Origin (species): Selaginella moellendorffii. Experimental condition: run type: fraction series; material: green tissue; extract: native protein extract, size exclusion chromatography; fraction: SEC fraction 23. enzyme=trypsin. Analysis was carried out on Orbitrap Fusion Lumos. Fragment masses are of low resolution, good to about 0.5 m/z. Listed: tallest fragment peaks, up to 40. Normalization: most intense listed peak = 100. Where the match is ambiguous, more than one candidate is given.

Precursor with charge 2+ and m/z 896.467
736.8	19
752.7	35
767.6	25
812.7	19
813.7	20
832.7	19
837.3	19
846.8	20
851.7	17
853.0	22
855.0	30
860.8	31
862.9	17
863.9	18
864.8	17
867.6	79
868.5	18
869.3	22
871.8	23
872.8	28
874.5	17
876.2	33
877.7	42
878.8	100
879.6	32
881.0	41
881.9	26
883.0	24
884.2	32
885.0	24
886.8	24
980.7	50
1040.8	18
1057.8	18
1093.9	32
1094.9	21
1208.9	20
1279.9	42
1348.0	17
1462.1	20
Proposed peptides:
* AAQEIADIIN[+0.9840]GHINPSK (98%)
Modified residues: deamidation on N10
Chemical formula: C77H126N22O27
Monoisotopic mass: 1790.9163 Da
Bonds covered: 8 of 16
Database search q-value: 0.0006
Protein: Uncharacterized protein (SELMODRAFT_428388, D8T2M9)
Position in protein: 260-276
Organism: Selaginella moellendorffii
Precursor neutral mass: 1790.919 Da
Order not fixed by the main ion series: A1-I5, G11-I13, P15-K17
Fragment assignments:
752.7,y(7)
812.7,b(8)
867.6,y(8)
868.5,y(8) iso1
980.7,y(9)
1040.8,b(10)
1093.9,y(10)
1094.9,y(10) iso1
1208.9,y(11)
1279.9,y(12)
1348.0,b(13)
1462.1,b(14)